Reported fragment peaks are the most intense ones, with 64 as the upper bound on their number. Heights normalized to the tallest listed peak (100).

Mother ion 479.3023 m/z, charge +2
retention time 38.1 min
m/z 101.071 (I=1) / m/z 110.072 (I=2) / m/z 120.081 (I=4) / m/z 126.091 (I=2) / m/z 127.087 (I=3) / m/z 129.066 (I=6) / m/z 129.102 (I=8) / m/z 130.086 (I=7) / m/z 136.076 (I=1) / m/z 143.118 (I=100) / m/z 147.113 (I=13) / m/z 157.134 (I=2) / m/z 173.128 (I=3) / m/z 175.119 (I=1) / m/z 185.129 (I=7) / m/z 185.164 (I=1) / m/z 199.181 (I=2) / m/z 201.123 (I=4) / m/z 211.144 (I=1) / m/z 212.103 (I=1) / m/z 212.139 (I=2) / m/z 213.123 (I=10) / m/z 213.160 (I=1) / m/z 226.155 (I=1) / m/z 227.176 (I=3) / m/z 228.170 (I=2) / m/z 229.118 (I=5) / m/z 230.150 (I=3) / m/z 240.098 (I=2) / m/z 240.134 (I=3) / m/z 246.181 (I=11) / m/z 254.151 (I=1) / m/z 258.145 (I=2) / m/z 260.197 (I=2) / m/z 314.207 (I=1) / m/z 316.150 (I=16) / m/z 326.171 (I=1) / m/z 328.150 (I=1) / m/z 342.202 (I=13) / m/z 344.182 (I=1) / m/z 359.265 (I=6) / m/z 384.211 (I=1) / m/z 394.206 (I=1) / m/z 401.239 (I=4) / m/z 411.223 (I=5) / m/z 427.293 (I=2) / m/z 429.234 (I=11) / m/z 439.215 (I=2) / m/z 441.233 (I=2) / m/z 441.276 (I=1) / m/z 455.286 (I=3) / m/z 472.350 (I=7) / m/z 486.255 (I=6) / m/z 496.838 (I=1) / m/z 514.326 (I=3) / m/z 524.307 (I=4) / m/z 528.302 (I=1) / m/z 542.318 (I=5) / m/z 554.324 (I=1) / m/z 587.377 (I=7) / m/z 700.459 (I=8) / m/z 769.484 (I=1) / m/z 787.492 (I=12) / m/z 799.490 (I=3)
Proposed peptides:
1. (cam)-LSLDLLVK: high
Modified residues: carbamidomethylation on the N-terminus | Calculated monoisotopic mass: 956.5906 Da | Share of listed intensity explained: 74% | Bond coverage: 7 of 7 | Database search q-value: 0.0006 | Measured neutral mass: 956.590 Da
Ions assigned:
129.102: y1-H2O
130.086: y1-NH3
143.118: a1
147.113: y1
173.128: int SL-CO
185.164: int LV-CO
199.181: int LL-CO
201.123: int SL
213.160: int LV
227.176: int LL
228.170: y2-H2O
229.118: int LD
230.150: a2
240.134: b2-H2O
246.181: y2
258.145: b2
316.150: int SLD
342.202: int LDL
359.265: y3
429.234: int SLDL
455.286: int LDLL
472.350: y4
486.255: b4
587.377: y5
700.459: y6
769.484: y7-H2O
787.492: y7

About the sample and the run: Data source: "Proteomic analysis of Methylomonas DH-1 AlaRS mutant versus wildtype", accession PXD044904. Organism of origin: Methylomonas sp. Digestion of the proteins employed trypsin. Acquisition details: instrument Q Exactive Plus, fragmentation HCD.